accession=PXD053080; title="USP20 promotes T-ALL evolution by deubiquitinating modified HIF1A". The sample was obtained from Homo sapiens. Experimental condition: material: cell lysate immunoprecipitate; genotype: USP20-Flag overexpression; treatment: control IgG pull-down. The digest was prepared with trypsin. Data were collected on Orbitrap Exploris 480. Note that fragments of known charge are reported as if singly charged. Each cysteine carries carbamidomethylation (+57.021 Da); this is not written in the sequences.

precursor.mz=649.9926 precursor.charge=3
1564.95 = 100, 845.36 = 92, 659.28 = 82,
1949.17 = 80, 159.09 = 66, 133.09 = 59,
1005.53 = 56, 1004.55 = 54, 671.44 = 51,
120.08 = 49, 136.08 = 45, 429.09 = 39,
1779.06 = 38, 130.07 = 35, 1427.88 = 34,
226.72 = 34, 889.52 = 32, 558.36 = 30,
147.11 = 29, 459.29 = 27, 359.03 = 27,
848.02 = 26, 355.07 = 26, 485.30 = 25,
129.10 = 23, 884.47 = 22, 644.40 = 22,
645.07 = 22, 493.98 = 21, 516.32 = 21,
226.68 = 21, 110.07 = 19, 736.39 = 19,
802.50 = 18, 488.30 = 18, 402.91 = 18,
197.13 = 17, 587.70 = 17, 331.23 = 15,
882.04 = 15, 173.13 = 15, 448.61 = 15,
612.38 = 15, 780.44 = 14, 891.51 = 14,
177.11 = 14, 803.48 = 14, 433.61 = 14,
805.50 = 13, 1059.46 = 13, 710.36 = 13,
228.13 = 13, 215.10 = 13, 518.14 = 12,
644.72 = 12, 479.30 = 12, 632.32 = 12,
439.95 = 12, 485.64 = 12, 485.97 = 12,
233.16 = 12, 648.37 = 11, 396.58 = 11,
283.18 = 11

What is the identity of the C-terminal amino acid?
K (lysine).

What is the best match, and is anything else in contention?
- SHGTFEWVDSMLVQALK (prob. 0.99)

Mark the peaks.
110.07 (immonium H), 120.08 (immonium F), 129.10 (y1-H2O), 147.11 (y1), 159.09 (immonium W), 331.23 (y3), 459.29 (y4), 558.36 (y5), 659.28 (b6), 671.44 (y6), 845.36 (b7), 889.52 (y8), 1004.55 (y9), 1059.46 (b9)

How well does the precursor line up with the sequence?
Against the calculated m/z of 649.9926, the error is 0.0 ppm.

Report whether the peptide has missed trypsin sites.
No, none.

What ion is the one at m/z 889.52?
m/z 889.52 is y8: the last 8 residues (SMLVQALK), charge 1+.